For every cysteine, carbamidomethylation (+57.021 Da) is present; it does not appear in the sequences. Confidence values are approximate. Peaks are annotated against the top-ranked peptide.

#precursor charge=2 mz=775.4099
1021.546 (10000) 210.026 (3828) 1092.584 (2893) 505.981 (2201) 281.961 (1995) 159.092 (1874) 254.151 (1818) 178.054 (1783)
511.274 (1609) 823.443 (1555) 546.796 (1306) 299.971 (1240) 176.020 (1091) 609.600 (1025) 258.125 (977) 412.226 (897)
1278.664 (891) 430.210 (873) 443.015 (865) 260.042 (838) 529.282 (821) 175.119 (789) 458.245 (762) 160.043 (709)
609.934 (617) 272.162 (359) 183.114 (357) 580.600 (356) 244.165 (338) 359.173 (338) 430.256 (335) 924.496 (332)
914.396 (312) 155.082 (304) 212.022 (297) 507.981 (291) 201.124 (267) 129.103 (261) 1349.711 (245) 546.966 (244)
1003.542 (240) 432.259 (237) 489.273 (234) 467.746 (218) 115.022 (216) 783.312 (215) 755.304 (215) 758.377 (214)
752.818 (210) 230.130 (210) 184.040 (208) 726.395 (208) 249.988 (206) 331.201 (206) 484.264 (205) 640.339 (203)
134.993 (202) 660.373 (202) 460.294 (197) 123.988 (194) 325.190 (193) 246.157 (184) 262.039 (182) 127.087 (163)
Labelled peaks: 175.119 [y1+ +R]; 246.157 [y2+ +A]; 460.294 [y4+ +TI]; 726.395 [y6+ +HE]; 823.443 [y7+ +P]; 412.226 [y7++]; 924.496 [y8+ +T]; 1021.546 [y9+ +P]; 511.274 [y9++]; 1092.584 [y10+ +A]; 546.796 [y10++]; 1278.664 [y11+ +W]; 1349.711 [y12+ +A]; 201.124 [b2+ +VT]; 272.162 [b3+ +A]; 458.245 [b4+ +W]; 529.282 [b5+ +A]; 1003.542 [y9-H2O+]; 183.114 [b2-H2O+]; 254.151 [b3-H2O+]; 244.165 [a3+]; 230.130 [int. AW-CO]; 258.125 [int. AW]; 359.173 [int. TAW]; 430.210 [int. TAWA]; 159.092 [imm. W]
Peptide: VTAWAPTPHETIAR (very strong)
Mods: none; Formula: C70H108N20O20; Calculated mass: 1548.8049 Da; Precursor mass error: +0.2 ppm; Measured neutral mass: 1548.805 Da

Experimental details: Proteins were cut into peptides with trypsin. The spectra were recorded on Q Exactive.